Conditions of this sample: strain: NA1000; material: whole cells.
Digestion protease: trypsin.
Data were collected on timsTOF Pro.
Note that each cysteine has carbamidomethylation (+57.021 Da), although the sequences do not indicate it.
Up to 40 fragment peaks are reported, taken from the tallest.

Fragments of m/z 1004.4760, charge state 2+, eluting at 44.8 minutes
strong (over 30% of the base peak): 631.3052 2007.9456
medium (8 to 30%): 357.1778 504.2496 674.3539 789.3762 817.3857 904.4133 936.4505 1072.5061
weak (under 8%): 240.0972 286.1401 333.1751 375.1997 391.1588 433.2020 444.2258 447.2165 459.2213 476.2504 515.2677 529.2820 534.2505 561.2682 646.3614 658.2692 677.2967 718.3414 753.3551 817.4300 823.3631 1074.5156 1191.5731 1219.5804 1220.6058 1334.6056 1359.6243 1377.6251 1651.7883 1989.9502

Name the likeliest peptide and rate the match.
IGDAFGLDFPASWPSNDAK - 0.99

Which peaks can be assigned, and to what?
b3 at 286.14, y3 at 333.18, b4 at 357.18, internal-GDAF at 391.16, y4 at 447.22, a5 at 476.25, b5 at 504.25, y5 at 534.25, b6 at 561.27, y6 at 631.31, a7 at 646.36, b7 at 674.35, b8 at 789.38, y7 at 817.39, y8 at 904.41, b9 at 936.45, y10 at 1072.51, b12 at 1191.57, y11 at 1219.58, y12 at 1334.61, b13-H2O at 1359.62, y15 at 1651.79, prec at 2007.95

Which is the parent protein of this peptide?
Methionine--tRNA ligase (metG, B8H5U4), residues 513 to 531.

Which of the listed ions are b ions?
b3, b4, b5, b6, b7, b8, b9 and b12.